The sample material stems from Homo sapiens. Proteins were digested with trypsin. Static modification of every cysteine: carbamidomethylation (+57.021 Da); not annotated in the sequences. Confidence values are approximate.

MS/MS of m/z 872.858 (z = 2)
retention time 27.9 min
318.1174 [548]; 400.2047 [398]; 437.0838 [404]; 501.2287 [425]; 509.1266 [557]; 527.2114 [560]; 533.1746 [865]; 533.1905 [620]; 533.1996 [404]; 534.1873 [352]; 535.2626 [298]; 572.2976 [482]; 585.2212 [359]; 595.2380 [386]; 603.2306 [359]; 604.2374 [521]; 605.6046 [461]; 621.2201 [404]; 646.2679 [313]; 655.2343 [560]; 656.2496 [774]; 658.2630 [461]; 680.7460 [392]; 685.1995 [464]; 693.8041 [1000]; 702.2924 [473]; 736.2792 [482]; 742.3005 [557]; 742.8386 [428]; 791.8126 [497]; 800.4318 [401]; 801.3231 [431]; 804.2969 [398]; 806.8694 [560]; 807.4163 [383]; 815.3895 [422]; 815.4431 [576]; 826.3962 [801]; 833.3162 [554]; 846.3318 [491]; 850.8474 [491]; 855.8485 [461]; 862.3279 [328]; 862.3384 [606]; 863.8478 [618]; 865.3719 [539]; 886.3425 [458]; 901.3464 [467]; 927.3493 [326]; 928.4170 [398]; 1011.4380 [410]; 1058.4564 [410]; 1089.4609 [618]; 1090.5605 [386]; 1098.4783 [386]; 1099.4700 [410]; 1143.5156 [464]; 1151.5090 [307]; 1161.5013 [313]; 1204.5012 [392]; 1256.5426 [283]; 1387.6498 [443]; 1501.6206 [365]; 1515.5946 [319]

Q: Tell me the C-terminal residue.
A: R (arginine).

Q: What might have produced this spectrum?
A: ENDPEANIDTIY[+79.9663]DR
Confidence: very strong, 99%

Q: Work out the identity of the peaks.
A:
ion	m/z
y11^2	693.8041
y3	533.1746
b6	656.2496
parent-H2O^2	863.8478
y8	1089.4609
y6	862.3384
y12-H2O^2	742.3005
b8-H2O	865.3719
b10	1099.4700
y12	1501.6206
b5	585.2212
y4	646.2679

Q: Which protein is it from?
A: Zinc finger protein 638 (ZNF638, Q14966), residues 996 to 1009.